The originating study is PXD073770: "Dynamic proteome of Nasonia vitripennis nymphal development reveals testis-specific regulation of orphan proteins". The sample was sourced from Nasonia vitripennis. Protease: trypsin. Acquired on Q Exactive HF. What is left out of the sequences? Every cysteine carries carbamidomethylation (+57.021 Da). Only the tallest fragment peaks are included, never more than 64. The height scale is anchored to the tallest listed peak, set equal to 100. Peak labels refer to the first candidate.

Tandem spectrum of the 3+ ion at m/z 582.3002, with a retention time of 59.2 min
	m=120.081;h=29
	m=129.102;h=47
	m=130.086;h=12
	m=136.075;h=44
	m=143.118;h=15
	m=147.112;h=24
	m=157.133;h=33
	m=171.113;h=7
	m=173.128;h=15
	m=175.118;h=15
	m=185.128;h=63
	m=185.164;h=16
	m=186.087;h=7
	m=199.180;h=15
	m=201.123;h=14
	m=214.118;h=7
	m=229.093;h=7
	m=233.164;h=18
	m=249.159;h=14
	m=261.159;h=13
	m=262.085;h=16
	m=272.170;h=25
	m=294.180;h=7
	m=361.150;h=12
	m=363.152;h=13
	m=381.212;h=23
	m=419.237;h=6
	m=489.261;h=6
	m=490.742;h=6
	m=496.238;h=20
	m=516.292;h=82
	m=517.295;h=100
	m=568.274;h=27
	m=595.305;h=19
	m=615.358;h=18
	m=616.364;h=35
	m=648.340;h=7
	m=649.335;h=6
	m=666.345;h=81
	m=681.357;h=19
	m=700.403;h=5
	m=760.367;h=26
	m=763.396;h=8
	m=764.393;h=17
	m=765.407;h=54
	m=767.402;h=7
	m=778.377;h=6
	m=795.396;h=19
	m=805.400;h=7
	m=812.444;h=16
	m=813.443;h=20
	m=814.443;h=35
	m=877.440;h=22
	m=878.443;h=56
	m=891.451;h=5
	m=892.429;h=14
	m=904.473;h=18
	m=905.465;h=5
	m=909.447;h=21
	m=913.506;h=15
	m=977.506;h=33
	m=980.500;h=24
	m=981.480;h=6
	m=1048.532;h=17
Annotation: 147.112 -> y1 +K | 294.180 -> y2 +F | 381.212 -> y3 +S | 496.238 -> y4 +D | 595.305 -> y5 +V | 666.345 -> y6 +A | 765.407 -> y7 +V | 568.274 -> b4 | 681.357 -> b5 +I | 795.396 -> b6 +N | 909.447 -> b7 +N | 490.742 -> b8^2 +A | 129.102 -> y1-H2O | 130.086 -> y1-NH3 | 778.377 -> b6-NH3 | 767.402 -> a6 | 120.081 -> Imm-F | 136.075 -> Imm-Y
Candidates:
1. KEYFINNAVAVDSFK - confident, 99%
Chemical formula: C81H121N19O24
Theoretical neutral mass: 1743.8832 Da
Intensity explained: 33%
Neutral mass: 1743.879 Da
Residues whose order the peaks leave open: K1-F4